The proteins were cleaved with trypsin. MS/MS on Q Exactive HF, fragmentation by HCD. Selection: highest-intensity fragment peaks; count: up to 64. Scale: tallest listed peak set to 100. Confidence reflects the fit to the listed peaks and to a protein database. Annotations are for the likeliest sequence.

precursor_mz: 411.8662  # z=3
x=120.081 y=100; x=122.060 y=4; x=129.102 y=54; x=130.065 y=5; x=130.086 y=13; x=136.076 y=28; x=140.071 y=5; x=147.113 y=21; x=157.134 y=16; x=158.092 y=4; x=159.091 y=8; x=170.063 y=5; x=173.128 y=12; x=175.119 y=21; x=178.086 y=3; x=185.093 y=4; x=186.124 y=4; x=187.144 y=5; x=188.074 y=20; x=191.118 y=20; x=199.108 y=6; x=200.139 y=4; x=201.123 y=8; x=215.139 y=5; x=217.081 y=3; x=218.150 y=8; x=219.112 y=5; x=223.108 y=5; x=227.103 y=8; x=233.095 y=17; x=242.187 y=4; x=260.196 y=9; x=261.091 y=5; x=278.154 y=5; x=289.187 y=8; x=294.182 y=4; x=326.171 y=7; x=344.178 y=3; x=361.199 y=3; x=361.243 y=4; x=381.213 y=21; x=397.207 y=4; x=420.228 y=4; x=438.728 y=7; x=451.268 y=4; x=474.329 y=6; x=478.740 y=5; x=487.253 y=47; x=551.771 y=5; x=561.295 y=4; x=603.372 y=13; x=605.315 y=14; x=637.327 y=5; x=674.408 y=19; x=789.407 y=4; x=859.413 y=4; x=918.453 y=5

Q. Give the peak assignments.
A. {"175.119": "y1 +R", "361.199": "y2 +W", "605.315": "y4 +PF", "381.213": "y5++ +R", "438.728": "y6++ +D", "487.253": "y7++ +P", "551.771": "y8++ +E", "261.091": "b2 +ME", "158.092": "y1-NH3", "859.413": "y6-NH3", "478.740": "y7-NH3++", "233.095": "a2", "199.108": "int(EP-CO)", "227.103": "int(EP)", "120.081": "imm F", "159.091": "imm W"}

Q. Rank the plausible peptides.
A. MEPDRPFWR, probability 99%

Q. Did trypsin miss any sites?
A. Zero.